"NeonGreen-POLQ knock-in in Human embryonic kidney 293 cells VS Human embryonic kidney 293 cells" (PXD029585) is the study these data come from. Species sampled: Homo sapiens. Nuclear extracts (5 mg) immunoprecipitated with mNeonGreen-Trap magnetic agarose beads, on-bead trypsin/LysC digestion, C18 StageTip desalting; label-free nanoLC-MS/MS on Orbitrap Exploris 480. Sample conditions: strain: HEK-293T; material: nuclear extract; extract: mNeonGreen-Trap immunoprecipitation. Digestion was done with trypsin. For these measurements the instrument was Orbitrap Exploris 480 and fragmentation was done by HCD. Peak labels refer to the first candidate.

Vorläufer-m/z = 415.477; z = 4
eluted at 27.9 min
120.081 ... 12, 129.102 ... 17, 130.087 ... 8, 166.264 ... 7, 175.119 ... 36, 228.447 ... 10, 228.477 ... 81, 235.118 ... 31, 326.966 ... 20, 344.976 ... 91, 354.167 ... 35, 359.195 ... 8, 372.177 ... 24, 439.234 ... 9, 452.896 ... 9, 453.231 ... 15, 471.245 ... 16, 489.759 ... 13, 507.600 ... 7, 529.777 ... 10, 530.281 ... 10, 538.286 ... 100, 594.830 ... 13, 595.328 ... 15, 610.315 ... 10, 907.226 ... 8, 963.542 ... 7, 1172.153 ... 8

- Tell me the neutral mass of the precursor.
  1657.879 Da = 4 × (m/z − 1.00728).

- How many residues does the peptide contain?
  13 residues in total.

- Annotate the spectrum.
  y8²⁺: 538.286
y1: 175.119
b3-H2O: 354.167
b2: 235.118
b3: 372.177
b4: 471.245
y9²⁺ iso1: 595.328
b4-H2O: 453.231
y9²⁺: 594.830
y7²⁺: 489.759
y8-NH3²⁺ iso1: 530.281
y8-NH3²⁺: 529.777
y8³⁺: 359.195

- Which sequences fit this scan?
  HPHVLPYRENLQR (confidence 99%)